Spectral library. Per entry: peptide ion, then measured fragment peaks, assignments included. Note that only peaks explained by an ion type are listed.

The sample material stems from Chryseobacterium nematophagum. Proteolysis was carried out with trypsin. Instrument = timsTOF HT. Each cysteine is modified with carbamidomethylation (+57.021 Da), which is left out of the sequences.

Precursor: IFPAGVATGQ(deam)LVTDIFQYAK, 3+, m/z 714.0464
{261.1596, 5%} "b(2)"
{376.1870, 3%} "int. DIF"
{381.2144, 6%} "y(3)"
{429.2441, 5%} "b(4)"
{486.2735, 3%} "b(5)"
{509.2718, 13%} "y(4)"
{585.3434, 16%} "b(6)"
{656.3402, 71%} "y(5)"
{656.3760, 9%} "b(7)"
{663.8441, 3%} "y(11)^2"
{769.4172, 20%} "y(6)"
{778.4093, 4%} "y(14)^2"
{814.4443, 9%} "b(9)"
{856.4467, 3%} "y(16)^2"
{884.4484, 51%} "y(7)"
{943.4868, 36%} "b(10)"
{985.4990, 100%} "y(8)"
{1056.5709, 35%} "b(11)"
{1084.5668, 13%} "y(9)"
{1155.6387, 6%} "b(12)"
{1197.6636, 6%} "y(10)"
{1484.7826, 6%} "b(15)"
{1861.9911, 14%} "y(18)-18"
{1879.9761, 45%} "y(18)"
Assignment confidence: confident, 99%